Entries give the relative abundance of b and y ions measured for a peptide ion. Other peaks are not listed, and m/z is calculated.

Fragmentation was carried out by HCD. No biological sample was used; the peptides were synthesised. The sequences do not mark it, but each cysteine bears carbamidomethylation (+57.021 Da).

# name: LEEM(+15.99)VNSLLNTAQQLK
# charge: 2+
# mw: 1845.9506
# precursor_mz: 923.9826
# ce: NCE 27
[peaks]
147.11 [33.42] (y1)
243.13 [26.07] (b2)
260.20 [27.59] (y2)
372.18 [16.32] (b3)
519.21 [22.75] (b4)
587.35 [28.71] (y5)
618.28 [23.97] (b5)
688.40 [33.01] (y6)
802.44 [84.67] (y7)
1028.61 [35.40] (y9)
1115.64 [71.48] (y10)
1229.68 [100.00] (y11)
1328.75 [46.56] (y12)

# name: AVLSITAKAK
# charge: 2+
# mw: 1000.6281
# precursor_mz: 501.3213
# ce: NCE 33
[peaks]
147.11 [4.64] (y1)
171.11 [66.75] (b2)
218.15 [6.12] (y2)
284.20 [11.77] (b3)
316.21 [4.83] (y6^2+)
346.24 [11.99] (y3)
359.73 [3.55] (y7^2+)
371.23 [6.62] (b4)
416.27 [23.19] (y8^2+)
417.28 [14.82] (y4)
465.80 [3.29] (y9^2+)
518.33 [48.85] (y5)
585.36 [0.64] (b6)
631.41 [36.23] (y6)
718.45 [100.00] (y7)
831.53 [74.02] (y8)
855.53 [0.92] (b9)
930.60 [1.36] (y9)

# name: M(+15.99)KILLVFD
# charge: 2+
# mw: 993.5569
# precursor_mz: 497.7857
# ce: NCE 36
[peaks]
134.04 [24.34] (y1)
276.14 [31.81] (b2)
281.11 [100.00] (y2)
308.20 [2.96] (b5^2+)
389.22 [33.94] (b3)
502.31 [40.33] (b4)
615.39 [64.21] (b5)
714.46 [48.85] (b6)

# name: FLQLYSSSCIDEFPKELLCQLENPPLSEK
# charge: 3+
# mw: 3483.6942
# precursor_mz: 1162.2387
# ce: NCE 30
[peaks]
147.11 [8.59] (y1)
261.16 [29.88] (b2)
363.19 [16.28] (y3)
389.22 [98.73] (b3)
502.30 [26.32] (b4)
573.32 [14.49] (y5)
665.37 [16.47] (b5)
670.38 [100.00] (y6)
784.42 [21.23] (y7)
913.46 [14.21] (y8)
948.00 [11.30] (y16^2+)
1021.53 [9.32] (y17^2+)
1026.55 [16.49] (y9)
1086.06 [7.09] (y18^2+)
1154.61 [14.29] (y10)
1280.13 [6.17] (y21^2+)
1314.64 [16.21] (y11)
1323.64 [12.47] (y22^2+)
1367.16 [13.68] (y23^2+)
1410.68 [29.88] (y24^2+)
1427.72 [7.36] (y12)
1492.21 [21.14] (y25^2+)
1540.80 [8.39] (y13)
1669.80 [5.25] (b28^2+)

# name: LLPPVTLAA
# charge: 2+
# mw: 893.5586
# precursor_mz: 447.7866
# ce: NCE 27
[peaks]
161.09 [65.82] (y2)
227.18 [51.56] (b2)
621.40 [54.20] (b6)
668.40 [100.00] (y7)
734.48 [39.38] (b7)

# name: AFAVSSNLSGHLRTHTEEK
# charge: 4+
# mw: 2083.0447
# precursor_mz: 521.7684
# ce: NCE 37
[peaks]
147.11 [60.94] (y1)
219.11 [100.00] (b2)
276.16 [26.37] (y2)
290.15 [32.15] (b3)
405.20 [9.40] (y3)
506.25 [18.79] (y4)
575.80 [11.48] (y9^2+)
604.31 [26.20] (y10^2+)
643.30 [10.42] (y5)
647.83 [62.79] (y11^2+)
704.37 [36.65] (y12^2+)
744.35 [13.67] (y6)
761.39 [31.05] (y13^2+)
804.91 [42.11] (y14^2+)
848.42 [90.72] (y15^2+)
900.45 [20.64] (y7)
1013.54 [9.77] (y8)
1207.62 [10.58] (y10)
1294.65 [13.79] (y11)

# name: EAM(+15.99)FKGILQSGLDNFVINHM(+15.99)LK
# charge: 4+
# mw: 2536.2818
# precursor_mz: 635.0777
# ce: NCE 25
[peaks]
147.11 [7.84] (y1)
201.09 [6.10] (b2)
348.12 [2.37] (b3)
386.21 [1.92] (y6^2+)
407.23 [2.06] (y3)
453.74 [2.68] (b8^2+)
472.91 [1.98] (y12^3+)
501.93 [4.41] (y13^3+)
509.28 [3.06] (y8^2+)
517.77 [3.02] (b9^2+)
544.29 [3.83] (y4)
544.61 [7.87] (y14^3+)
566.30 [5.64] (y9^2+)
582.31 [9.58] (y15^3+)
623.82 [17.47] (y10^2+)
658.33 [6.94] (y5)
680.36 [11.91] (y11^2+)
681.71 [2.94] (y18^3+)
708.87 [36.69] (y12^2+)
730.73 [10.42] (y19^3+)
752.38 [100.00] (y13^2+)
771.42 [11.17] (y6)
779.74 [10.81] (y20^3+)
793.39 [6.70] (b7)
803.42 [5.18] (y21^3+)
816.41 [27.91] (y14^2+)
870.49 [5.92] (y7)
872.96 [6.37] (y15^2+)
906.48 [5.17] (b8)

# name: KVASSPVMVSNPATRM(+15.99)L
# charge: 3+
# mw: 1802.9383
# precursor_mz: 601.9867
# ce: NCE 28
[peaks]
132.10 [6.46] (y1)
228.17 [3.18] (b2)
279.14 [2.47] (y2)
285.67 [5.76] (b6^2+)
299.21 [1.75] (b3)
335.20 [3.44] (b7^2+)
352.69 [63.72] (y6^2+)
386.24 [3.00] (b4)
400.72 [15.36] (b8^2+)
409.71 [8.62] (y7^2+)
435.24 [6.95] (y3)
450.25 [12.07] (b9^2+)
453.23 [2.18] (y8^2+)
473.27 [9.04] (b5)
493.77 [8.32] (b10^2+)
502.76 [3.41] (y9^2+)
536.29 [14.58] (y4)
568.28 [1.91] (y10^2+)
570.32 [4.96] (b6)
607.32 [13.94] (y5)
666.34 [2.56] (y12^2+)
669.39 [64.99] (b7)
704.38 [100.00] (y6)
763.41 [3.93] (b15^2+)
800.43 [69.14] (b8)
818.42 [21.20] (y7)
836.93 [3.87] (b16^2+)
899.50 [15.56] (b9)
905.45 [30.10] (y8)
986.53 [10.41] (b10)
1004.52 [6.93] (y9)
1100.58 [9.72] (b11)
1135.56 [3.82] (y10)